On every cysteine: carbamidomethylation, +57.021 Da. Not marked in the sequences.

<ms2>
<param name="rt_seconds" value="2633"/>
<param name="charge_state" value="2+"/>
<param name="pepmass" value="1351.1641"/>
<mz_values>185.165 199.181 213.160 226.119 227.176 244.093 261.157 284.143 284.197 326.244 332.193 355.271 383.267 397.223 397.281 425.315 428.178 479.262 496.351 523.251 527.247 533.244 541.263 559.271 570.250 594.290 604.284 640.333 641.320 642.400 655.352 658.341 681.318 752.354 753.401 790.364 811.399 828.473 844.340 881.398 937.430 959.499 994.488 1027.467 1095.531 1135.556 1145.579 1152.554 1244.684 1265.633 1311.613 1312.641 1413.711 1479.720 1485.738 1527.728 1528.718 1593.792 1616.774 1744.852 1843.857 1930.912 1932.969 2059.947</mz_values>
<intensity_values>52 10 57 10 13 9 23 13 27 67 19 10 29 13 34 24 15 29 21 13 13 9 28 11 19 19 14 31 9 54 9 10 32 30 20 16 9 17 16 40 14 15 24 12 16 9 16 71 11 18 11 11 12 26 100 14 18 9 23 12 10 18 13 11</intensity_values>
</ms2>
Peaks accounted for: 642.40 (y5+) | 828.47 (y7+) | 959.50 (y8+) | 1145.58 (y9+) | 1485.74 (y12+) | 1616.77 (y13+) | 1744.85 (y14+) | 213.16 (b2+) | 658.34 (b7+) | 1930.91 (b17+) | 2059.95 (b18+) | 640.33 (b7-H2O+) | 753.40 (b8-H2O+) | 185.17 (a2+) | 397.22 (internal PWI) | 559.27 (internal IWQM)
Possible peptides:
#1 IVSADATIWQMPGWWMGEPWIVK (90%)
Modified residues: none
Formula: C129H185N29O31S2
Calculated mass: 2700.3233 Da
Precursor mass error: -3.6 ppm
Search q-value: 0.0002
Observed mass: 2700.314 Da

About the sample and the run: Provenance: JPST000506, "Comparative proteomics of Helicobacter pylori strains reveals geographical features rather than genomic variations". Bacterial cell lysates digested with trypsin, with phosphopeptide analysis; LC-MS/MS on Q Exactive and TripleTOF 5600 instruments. Experimental condition: organism: Helicobacter pylori. Protease used: trypsin.